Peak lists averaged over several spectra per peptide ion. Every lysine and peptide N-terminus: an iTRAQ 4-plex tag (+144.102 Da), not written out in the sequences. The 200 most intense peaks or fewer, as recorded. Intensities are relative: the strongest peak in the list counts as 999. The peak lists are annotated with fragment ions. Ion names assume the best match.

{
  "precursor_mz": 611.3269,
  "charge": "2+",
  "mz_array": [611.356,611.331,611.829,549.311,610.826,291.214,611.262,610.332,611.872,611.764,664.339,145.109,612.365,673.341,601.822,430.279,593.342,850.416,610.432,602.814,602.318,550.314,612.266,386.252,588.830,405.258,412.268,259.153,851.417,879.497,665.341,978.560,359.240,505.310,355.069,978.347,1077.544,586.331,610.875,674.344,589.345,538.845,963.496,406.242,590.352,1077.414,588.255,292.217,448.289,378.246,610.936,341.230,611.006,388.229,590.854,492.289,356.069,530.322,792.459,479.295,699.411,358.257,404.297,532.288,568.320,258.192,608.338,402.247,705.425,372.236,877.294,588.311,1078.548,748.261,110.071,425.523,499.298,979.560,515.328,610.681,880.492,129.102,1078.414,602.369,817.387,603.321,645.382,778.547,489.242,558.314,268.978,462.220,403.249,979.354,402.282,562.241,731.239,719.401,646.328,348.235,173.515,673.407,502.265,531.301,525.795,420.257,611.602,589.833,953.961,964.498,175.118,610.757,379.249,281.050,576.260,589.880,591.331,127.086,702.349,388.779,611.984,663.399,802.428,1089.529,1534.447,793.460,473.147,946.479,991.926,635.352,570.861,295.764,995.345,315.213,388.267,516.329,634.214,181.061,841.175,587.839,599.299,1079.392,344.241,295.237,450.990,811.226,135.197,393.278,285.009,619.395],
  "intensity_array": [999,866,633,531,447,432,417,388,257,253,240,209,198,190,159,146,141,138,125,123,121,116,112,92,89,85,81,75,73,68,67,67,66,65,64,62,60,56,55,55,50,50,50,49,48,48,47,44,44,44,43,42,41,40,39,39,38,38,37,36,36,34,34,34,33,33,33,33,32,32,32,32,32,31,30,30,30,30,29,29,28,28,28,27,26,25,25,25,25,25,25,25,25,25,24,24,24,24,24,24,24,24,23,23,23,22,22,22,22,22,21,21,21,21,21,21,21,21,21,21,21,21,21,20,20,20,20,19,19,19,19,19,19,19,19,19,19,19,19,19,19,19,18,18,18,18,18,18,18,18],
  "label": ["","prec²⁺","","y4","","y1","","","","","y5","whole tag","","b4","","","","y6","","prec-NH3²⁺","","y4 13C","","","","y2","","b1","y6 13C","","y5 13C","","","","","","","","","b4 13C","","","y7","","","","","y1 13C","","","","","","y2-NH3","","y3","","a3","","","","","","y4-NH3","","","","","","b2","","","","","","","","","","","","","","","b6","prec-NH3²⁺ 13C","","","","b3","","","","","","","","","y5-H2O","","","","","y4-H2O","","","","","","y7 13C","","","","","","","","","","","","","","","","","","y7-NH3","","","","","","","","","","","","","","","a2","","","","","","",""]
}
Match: NLWDGSNK
Confidence: 0.99
Elemental formula: C48[13C]6H84N14[15N]2O16; Explained intensity: 32%; Bond coverage: 7 of 7

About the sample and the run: Sample species: Plasmodium falciparum. The spectra were recorded with HCD fragmentation.